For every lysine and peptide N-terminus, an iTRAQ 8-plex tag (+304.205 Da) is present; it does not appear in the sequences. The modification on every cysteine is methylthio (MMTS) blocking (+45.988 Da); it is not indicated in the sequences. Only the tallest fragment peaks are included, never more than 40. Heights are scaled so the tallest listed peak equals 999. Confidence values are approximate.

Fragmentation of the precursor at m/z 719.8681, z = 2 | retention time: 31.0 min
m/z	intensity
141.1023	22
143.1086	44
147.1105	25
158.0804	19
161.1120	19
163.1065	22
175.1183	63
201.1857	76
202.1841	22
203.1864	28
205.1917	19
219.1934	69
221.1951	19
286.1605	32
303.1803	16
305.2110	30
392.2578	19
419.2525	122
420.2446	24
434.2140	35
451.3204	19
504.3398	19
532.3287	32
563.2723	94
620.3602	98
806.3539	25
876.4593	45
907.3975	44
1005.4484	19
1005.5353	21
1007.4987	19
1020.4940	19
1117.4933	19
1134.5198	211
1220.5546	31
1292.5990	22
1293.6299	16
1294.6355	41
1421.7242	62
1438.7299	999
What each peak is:
175.12,y1
303.18,y2
434.21,y3
806.35,y6
907.40,y7
1020.49,y8
419.25,b1
876.46,b5
1005.54,b6
504.34,a2
1438.73,precursor
Best candidate: NLTQDEMQR
Assignment confidence: 99%
Alternative assignments: none close
Precursor mass error: +1.9 ppm
Intensity explained: 55%
Protein match: Eukaryotic translation initiation factor 3 subunit A (EIF3A, Q14152)
Protein positions: 309-317
Residues whose order the peaks leave open: Q4-D5

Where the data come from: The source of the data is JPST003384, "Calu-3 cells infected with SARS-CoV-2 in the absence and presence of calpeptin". Sample species: Homo sapiens. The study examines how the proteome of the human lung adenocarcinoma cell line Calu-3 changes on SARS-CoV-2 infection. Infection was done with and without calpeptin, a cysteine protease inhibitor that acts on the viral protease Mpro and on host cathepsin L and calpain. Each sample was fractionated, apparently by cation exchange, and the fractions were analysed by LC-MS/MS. Sample conditions: strain: Calu-3; material: cells. Cleavage enzyme: trypsin. What were the spectra measured on? TripleTOF 5600.